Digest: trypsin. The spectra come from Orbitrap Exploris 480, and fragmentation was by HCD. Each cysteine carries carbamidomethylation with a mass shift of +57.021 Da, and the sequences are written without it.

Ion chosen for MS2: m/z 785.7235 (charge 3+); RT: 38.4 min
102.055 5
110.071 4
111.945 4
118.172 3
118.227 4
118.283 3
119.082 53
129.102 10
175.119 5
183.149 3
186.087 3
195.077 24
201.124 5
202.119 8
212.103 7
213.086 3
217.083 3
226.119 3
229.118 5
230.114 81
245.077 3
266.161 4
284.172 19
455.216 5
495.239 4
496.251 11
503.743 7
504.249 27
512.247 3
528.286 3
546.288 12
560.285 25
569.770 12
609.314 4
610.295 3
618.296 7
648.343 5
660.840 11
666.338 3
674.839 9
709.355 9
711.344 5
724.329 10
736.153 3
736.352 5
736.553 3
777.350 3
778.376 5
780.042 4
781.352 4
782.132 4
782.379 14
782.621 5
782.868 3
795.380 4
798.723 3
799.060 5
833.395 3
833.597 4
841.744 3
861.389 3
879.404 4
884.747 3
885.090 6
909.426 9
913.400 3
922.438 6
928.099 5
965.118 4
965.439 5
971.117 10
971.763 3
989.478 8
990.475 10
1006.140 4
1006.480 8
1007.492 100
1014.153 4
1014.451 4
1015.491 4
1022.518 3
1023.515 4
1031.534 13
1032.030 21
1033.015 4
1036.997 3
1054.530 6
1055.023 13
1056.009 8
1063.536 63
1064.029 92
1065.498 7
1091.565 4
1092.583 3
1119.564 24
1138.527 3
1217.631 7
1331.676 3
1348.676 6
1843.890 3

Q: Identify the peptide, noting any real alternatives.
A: TQPGKEHVM[Oxidation]NPLPQATNPDHK
Confidence: 0.99
Competing matches: none found

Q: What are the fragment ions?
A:
Imm-E	102.055
Imm-H	110.071
y1-H2O	129.102
a2	202.119
b2-H2O	212.103
b2-NH3	213.086
QP internal	226.119
b2	230.114
y2-H2O	266.161
y2	284.172
y9-H2O²⁺	495.239
y4	496.251
b9-H2O²⁺	503.743
y9²⁺	504.249
PQATN internal	512.247
b10²⁺	569.770
y11²⁺	609.314
y5	610.295
b11²⁺	618.296
PGKEHV internal	648.343
y12²⁺	666.338
b12²⁺	674.839
y19³⁺	709.355
y6	711.344
b7	778.376
parent-NH3³⁺	780.042
y7	782.379
y16²⁺	922.438
y9-H2O	989.478
y9-NH3	990.475
b9-H2O	1006.480
y9	1007.492
y19-CH4SO²⁺	1031.534
y19-CH4SO²⁺ iso1	1032.030
y19-H2O²⁺	1054.530
y19-NH3²⁺	1055.023
y19²⁺	1063.536
y19²⁺ iso1	1064.029
b10	1138.527
y11	1217.631
y12	1331.676
b12	1348.676
y16	1843.890